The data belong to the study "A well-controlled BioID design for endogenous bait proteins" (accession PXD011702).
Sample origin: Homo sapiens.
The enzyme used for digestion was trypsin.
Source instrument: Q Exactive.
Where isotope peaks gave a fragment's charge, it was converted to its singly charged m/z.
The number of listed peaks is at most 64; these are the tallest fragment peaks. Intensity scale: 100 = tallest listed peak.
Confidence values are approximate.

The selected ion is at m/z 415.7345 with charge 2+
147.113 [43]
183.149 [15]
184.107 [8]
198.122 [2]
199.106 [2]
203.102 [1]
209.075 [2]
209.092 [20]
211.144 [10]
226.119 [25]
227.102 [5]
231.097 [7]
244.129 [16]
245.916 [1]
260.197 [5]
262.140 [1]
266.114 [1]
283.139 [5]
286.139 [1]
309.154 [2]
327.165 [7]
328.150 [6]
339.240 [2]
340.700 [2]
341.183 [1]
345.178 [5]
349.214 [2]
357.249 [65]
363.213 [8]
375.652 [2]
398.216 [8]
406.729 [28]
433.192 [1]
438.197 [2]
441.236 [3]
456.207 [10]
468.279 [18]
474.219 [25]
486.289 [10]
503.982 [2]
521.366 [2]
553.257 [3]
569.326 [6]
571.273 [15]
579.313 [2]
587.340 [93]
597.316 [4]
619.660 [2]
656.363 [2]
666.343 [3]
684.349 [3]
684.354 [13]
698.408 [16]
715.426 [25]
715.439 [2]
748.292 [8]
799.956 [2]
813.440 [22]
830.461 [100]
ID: DKTEPIK (secure)
Formula: C36H63N9O13 | Precursor error: -0.1 ppm | Intensity explained: 80% | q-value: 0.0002 | Neutral mass: 829.454 Da
Matched peaks: [(147.11, "y1+"), (183.15, "internal PI-CO"), (203.10, "internal TE-CO"), (211.14, "internal PI"), (226.12, "b2-H2O+"), (227.10, "b2-NH3+"), (231.10, "internal TE"), (244.13, "b2+"), (260.20, "y2+"), (286.14, "b5++"), (327.17, "b3-H2O+"), (328.15, "b3-NH3+"), (339.24, "y3-H2O+"), (345.18, "b3+"), (349.21, "y6-H2O++"), (357.25, "y3+"), (406.73, "precursor-H2O++"), (441.24, "internal TEPI"), (456.21, "b4-H2O+"), (468.28, "y4-H2O+"), (474.22, "b4+"), (486.29, "y4+"), (553.26, "b5-H2O+"), (569.33, "y5-H2O+"), (571.27, "b5+"), (587.34, "y5+"), (656.36, "a6+"), (666.34, "b6-H2O+"), (684.35, "b6+"), (698.41, "y6-NH3+"), (715.44, "y6+"), (830.46, "precursor+")]